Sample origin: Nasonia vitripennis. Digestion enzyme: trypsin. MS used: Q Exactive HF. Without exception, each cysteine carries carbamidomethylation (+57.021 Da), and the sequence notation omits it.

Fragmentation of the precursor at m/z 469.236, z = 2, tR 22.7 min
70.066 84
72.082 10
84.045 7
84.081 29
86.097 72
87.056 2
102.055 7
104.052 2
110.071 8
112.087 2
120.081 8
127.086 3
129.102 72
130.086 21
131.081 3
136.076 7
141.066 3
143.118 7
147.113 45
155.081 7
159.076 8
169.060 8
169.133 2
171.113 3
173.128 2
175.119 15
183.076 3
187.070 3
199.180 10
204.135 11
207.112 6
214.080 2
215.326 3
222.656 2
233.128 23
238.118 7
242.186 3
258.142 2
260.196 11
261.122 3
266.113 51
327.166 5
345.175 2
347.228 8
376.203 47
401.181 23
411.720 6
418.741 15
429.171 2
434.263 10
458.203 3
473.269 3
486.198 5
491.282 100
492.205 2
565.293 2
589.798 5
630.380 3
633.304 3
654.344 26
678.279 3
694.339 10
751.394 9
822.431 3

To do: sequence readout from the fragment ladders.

The precursor is at m/z 469.236, its charge is 2+, and its neutral mass is 936.457 Da.

The y series is read from the C-terminus and starts from water plus a proton (19.018):
y1 147.113: +128.095 = K
y2 260.196: +113.083 = L/I
y3 347.228: +87.032 = S
y4 434.263: +87.035 = S
y5 491.282: +57.019 = G
y6 654.344: +163.062 = Y
y7 751.394: +97.050 = P
Intact peptide (MH+) less the final y ion: 186.07 = a gap that may be W, or A + D, or E + G (this step gives no order)

From a start of one proton (1.007), the b ions read from the N-terminal end:
b? 187.070: +186.063 = a gap that may be W, or A + D, or E + G (this step gives no order)
b? 678.279: +491.209 = a gap, left open
Between the last b ion and the whole peptide (MH+ - H2O): 241.18 = a gap that may be K + L/I (this step gives no order)

What the steps support is <gap 186.063>PYGSSLK; they leave the rest open. L = Leu or Ile.

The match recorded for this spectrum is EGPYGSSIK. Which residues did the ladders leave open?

- EG: calculated 186.064, observed 186.063
Peptide mass: 936.455 Da (calculated).

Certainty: firm, 99%
Ions assigned:
491.282,y5
70.066,P immonium
86.097,L/I immonium
129.102,y1-18
266.113,b3-18
376.203,y7(2+)
147.113,y1
84.081,K-17 immonium
654.344,y6
233.128,internal PY-28
130.086,y1-17
260.196,y2
434.263,y4
751.394,y7
169.060,b2-18
347.228,y3
159.076,a2
155.081,internal GP
102.055,a1
84.045,E-18 immonium
136.076,Y immonium
486.198,b5-18
187.070,b2
473.269,y5-18
261.122,internal PY
242.186,y2-18
678.279,b7
127.086,internal GP-28
345.175,internal GSSI
492.205,internal PYGSS
429.171,b4-18